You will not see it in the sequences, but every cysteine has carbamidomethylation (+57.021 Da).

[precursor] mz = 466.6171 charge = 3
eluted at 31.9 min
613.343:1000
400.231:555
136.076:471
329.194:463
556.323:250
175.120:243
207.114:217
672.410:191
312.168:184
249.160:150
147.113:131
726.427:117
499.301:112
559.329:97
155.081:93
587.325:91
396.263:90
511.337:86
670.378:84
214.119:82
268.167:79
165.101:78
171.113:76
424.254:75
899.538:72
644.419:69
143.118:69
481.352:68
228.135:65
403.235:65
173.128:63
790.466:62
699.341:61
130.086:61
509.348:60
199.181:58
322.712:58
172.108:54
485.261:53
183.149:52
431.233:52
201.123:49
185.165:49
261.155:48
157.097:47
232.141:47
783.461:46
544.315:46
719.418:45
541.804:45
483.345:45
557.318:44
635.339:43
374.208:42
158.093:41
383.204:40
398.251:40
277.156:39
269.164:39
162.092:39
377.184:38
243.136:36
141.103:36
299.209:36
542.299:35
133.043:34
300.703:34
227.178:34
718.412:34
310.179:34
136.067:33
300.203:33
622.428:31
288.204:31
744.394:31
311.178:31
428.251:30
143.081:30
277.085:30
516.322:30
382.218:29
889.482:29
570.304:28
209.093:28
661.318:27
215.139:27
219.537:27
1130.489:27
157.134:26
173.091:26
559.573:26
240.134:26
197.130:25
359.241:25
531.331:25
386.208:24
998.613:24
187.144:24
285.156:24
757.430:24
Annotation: imm(Y) = 136.08, b3-18(2+) = 141.10, int(LG-28) = 143.12, int(GP) = 155.08, int(GV) = 157.10, y1-17 = 158.09, y3(2+) = 165.10, int(LG) = 171.11, y1 = 175.12, int(GGV) = 214.12, int(LGG) = 228.14, y2 = 232.14, int(IY-28) = 249.16, int(GPI) = 268.17, int(IY) = 277.16, int(GGVA) = 285.16, b3 = 299.21, y3-17 = 312.17, y3 = 329.19, int(PIY) = 374.21, y4-18 = 382.22, y4-17 = 383.20, b4 = 396.26, y4 = 400.23, int(GPIY) = 431.23, a5 = 481.35, y5 = 499.30, b5 = 509.35, y11-17(2+) = 541.80, int(PIYLG) = 544.32, y6 = 556.32, y7 = 613.34, a6 = 644.42, b6 = 672.41, y8 = 726.43, b9 = 899.54, b10 = 998.61
Top hit: IKGPIYLGGVAPGR
Certainty: very strong, 99%
PTMs: none
Chemical formula: C65H108N18O16
Monoisotopic mass: 1396.8191 Da
Mass error: +7.4 ppm
Intensity explained: 64%
Backbone bonds with an ion: 11 of 13
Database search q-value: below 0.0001
Source protein: Laminin subunit alpha-4 (Lama4, P97927)
Protein positions: 1581-1594
Measured neutral mass: 1396.829 Da
Stretches of unproven order: I1-G3

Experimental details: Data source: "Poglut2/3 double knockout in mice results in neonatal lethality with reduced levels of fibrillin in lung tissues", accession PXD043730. Organism(s): Mus musculus. The sample was digested using trypsin. Acquired on Q Exactive with HCD.